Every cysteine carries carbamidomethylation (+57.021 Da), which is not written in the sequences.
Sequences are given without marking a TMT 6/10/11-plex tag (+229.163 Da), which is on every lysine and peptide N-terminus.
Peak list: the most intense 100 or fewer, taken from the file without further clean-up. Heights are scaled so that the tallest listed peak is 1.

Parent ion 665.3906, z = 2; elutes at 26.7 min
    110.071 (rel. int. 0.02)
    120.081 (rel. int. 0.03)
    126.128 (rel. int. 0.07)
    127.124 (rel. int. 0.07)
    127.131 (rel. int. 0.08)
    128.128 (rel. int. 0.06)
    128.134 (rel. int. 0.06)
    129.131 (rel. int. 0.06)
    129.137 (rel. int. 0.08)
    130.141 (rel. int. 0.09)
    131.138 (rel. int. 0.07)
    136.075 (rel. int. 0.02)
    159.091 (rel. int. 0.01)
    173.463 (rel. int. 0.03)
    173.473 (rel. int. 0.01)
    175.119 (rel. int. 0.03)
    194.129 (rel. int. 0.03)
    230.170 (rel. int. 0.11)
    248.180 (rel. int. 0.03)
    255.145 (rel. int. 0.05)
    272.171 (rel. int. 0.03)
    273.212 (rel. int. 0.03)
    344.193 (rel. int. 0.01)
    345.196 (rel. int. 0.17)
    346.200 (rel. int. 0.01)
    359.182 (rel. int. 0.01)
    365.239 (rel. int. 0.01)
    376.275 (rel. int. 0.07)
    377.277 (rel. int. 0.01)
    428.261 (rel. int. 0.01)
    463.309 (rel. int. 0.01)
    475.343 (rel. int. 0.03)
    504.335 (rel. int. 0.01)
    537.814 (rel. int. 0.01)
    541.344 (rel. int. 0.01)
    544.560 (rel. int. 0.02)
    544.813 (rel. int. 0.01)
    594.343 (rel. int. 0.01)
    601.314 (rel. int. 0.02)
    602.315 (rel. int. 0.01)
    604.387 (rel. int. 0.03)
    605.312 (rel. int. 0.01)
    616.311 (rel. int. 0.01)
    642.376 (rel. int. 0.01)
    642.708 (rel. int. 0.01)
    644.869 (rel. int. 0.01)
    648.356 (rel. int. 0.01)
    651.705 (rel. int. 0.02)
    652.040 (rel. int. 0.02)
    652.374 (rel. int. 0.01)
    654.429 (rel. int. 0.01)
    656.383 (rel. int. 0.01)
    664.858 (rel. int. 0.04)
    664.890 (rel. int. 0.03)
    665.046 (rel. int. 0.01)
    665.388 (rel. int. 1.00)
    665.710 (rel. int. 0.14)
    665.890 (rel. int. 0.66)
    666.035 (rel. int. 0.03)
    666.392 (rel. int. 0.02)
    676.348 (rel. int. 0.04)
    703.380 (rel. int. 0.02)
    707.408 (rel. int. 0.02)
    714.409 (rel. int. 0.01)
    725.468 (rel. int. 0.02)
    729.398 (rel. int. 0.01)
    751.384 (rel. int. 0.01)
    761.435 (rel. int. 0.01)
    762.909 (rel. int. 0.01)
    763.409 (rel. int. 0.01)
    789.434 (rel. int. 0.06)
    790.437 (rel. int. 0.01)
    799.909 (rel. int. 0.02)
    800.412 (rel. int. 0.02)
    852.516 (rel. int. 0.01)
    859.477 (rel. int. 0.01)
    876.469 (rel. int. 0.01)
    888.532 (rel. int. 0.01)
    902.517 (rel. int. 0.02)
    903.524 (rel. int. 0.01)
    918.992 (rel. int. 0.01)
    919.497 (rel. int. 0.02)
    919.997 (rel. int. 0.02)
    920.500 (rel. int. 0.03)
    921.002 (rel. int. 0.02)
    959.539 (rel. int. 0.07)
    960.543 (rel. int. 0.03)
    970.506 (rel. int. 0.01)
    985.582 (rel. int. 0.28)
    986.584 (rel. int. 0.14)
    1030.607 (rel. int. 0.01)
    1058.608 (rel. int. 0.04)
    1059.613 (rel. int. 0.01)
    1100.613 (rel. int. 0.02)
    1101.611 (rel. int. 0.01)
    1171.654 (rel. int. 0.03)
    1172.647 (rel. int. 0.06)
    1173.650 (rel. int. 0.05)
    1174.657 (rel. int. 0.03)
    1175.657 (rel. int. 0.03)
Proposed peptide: DPYAILGVPR (prob. 99%)
Mods: only the fixed ones
Molecular formula: C59[13C]4H101N14[15N]O16
Calculated mass: 1328.7655 Da
Error: +0.8 ppm
Explained intensity: 73%
Cleavages seen: 9 of 9
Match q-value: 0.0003
Source protein: DnaJ homolog 1, mitochondrial (CTHT_0030270, G0S3Q7)
What each peak is: 126.128 = reporter ion; 127.124 = reporter ion; 127.131 = reporter ion; 128.128 = reporter ion; 128.134 = reporter ion; 129.131 = reporter ion; 129.137 = reporter ion; 130.141 = reporter ion; 131.138 = reporter ion; 136.075 = Y immonium; 175.119 = y1; 230.170 = intact tag; 255.145 = y2-NH3; 272.171 = y2; 345.196 = b1; 346.200 = b1 isotope; 428.261 = y4; 541.344 = y5; 605.312 = b3; 648.356 = a4; 654.429 = y6; 656.383 = p-H2O²⁺; 665.388 = p²⁺; 665.890 = p²⁺ isotope; 666.392 = p²⁺ 2nd isotope; 676.348 = b4; 725.468 = y7; 761.435 = a5; 789.434 = b5; 790.437 = b5 isotope; 888.532 = y8; 902.517 = b6; 903.524 = b6 isotope; 959.539 = b7; 960.543 = b7 isotope; 985.582 = y9; 986.584 = y9 isotope; 1030.607 = a8; 1058.608 = b8; 1059.613 = b8 isotope

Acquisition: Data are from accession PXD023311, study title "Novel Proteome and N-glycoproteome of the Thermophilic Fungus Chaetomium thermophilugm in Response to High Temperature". In terms of species, the sample is from Thermochaetoides thermophila. Experimental condition: strain: CGMCC 3.17990; material: mycelium; medium: CCM medium; time: 3 days growth; temperature: 30, 50 and 55 °C mixed in one TMT set; fraction: 1. The digestion used trypsin. Precursors were fragmented using HCD; instrument: Q Exactive Plus.